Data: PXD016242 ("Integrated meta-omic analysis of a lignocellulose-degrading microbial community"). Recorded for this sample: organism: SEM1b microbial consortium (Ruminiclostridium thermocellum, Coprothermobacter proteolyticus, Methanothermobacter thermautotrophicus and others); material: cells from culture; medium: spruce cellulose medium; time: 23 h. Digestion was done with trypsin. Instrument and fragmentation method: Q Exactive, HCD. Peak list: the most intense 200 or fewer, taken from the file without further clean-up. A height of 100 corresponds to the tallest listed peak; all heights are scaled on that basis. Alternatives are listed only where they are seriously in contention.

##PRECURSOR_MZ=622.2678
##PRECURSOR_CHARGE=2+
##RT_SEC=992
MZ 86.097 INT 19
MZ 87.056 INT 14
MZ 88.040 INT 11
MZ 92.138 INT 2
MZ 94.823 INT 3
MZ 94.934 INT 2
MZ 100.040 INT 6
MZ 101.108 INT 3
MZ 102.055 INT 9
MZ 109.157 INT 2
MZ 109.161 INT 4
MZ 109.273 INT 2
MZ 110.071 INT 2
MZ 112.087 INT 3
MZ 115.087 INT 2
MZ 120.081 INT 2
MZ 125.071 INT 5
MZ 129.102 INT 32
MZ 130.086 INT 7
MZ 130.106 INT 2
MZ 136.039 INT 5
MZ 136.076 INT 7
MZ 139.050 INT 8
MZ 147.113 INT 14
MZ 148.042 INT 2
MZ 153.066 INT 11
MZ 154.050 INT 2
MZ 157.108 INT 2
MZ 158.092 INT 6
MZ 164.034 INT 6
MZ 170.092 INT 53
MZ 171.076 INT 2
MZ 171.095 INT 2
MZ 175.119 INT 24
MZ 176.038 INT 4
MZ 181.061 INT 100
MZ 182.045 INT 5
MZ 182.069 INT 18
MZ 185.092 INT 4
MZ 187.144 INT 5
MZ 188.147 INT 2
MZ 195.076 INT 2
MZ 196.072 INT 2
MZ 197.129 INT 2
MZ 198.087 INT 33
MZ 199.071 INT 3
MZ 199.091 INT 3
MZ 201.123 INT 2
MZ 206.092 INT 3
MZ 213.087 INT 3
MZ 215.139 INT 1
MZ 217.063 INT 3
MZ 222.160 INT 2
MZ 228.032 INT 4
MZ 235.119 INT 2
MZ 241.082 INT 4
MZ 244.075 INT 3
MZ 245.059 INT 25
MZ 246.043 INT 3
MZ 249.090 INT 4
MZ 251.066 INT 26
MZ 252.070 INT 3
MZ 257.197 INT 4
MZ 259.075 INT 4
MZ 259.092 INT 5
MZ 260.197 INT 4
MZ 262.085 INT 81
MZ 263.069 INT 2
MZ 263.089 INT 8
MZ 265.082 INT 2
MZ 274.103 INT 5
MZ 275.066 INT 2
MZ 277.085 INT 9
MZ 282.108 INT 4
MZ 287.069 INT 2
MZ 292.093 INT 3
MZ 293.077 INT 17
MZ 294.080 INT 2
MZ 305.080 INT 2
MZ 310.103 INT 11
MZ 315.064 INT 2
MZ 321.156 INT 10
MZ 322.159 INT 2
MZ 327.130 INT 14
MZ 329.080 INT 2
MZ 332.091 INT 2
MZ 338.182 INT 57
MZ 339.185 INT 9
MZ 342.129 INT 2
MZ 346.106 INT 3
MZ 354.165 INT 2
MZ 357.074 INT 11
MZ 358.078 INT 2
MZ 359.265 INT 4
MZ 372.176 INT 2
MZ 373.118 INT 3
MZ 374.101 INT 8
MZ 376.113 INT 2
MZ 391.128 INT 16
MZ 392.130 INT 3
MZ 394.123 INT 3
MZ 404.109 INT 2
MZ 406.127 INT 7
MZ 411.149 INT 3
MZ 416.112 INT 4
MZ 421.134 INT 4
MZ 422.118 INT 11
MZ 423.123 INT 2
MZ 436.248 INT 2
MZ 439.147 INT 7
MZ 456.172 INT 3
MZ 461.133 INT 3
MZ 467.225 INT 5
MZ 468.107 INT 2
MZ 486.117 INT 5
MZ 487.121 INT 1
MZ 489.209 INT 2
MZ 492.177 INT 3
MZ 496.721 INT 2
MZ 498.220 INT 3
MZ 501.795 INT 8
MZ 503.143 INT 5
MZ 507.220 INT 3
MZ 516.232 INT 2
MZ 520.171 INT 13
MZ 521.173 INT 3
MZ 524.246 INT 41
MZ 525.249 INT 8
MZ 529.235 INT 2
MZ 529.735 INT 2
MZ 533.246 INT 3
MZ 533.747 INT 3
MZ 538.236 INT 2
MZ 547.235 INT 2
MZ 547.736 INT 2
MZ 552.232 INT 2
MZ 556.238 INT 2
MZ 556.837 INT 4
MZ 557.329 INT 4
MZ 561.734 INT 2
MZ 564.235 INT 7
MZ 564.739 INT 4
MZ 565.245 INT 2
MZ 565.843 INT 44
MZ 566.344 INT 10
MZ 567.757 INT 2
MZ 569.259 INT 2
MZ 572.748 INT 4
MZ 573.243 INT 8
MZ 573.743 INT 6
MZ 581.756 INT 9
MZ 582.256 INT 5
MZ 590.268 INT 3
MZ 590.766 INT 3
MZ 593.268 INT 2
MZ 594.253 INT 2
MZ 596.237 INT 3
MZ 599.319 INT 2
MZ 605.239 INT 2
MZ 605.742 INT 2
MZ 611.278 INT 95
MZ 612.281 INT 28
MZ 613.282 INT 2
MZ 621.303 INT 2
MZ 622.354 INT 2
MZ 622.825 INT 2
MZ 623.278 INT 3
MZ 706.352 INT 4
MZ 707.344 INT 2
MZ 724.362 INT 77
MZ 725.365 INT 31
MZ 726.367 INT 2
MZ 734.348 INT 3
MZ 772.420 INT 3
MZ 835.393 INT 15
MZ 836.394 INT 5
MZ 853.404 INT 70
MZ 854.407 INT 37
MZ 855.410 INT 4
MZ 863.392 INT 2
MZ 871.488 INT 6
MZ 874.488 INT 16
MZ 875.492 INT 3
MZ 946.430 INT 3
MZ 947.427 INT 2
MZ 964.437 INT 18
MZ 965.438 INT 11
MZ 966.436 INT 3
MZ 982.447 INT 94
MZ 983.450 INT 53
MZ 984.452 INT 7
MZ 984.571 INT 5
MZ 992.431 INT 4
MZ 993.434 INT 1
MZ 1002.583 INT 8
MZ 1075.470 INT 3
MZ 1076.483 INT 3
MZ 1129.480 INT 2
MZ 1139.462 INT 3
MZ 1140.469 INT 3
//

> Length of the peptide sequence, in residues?
10 residues in total.

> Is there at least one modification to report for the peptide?
Yes, specifically oxidation on M2.

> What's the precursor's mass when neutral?
In daltons, 1242.521, from (m/z − 1.00728) × 2.

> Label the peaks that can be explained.
- y1, 175.119
- y2, 338.182
- y3, 467.225
- y4, 524.246
- y5, 611.278
- y6, 724.362
- y7, 853.404
- y8, 982.447
- y9, 1129.480
- b2, 262.085
- b3, 391.128
- b4, 520.171
- y1-18, 157.108
- y1-17, 158.092
- y2-17, 321.156
- y4-17, 507.220
- y5-18, 593.268
- y5-17, 594.253
- y6-18, 706.352
- y7-18, 835.393
- y8-18, 964.437
- y9-18(2+), 556.238
- b2-64, 198.087
- b2-18, 244.075
- b2-17, 245.059
- b3-64, 327.130
- b3-18, 373.118
- b3-17, 374.101
- b4-64, 456.172
- b4-17, 503.143
- b5-64, 569.259
- a1, 87.056
- a4, 492.177
- precursor-64(2+), 590.268
- LS internal, 201.123
- EE-18 internal, 241.082
- M(ox)E-28 internal, 249.090
- M(ox)E-18 internal, 259.075
- EE internal, 259.092
- SGE internal, 274.103
- M(ox)E internal, 277.085
- EEL-18 internal, 354.165
- EEL internal, 372.176
- M(ox)EE internal, 406.127
- immonium L/I, 86.097
- immonium E, 102.055
- immonium R-17, 112.087
- immonium Y, 136.076
- b2-64+i, 199.091
- b2+i, 263.089
- y2-17+i, 322.159
- y2+i, 339.185
- b3+i, 392.130
- b4+i, 521.173
- y4+i, 525.249
- precursor-64(2+)+i, 590.766
- y5+i, 612.281
- y5+2i, 613.282
- y6+i, 725.365
- y6+2i, 726.367
- y7-18+i, 836.394
- y7+i, 854.407
- y7+2i, 855.410
- y8-18+i, 965.438
- y8-18+2i, 966.436
- y8+i, 983.450
- y8+2i, 984.452

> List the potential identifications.
1. NM(ox)EELSGEYR [confident]

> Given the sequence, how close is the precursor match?
Theoretical m/z 622.2666; mass error +1.9 ppm.

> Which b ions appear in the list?
b2, b3 and b4.

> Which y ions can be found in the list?
y1, y2, y3, y4, y5, y6, y7, y8 and y9.

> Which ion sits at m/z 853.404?
Identity of m/z 853.404: y7 - the last 7 residues (ELSGEYR), charge 1+.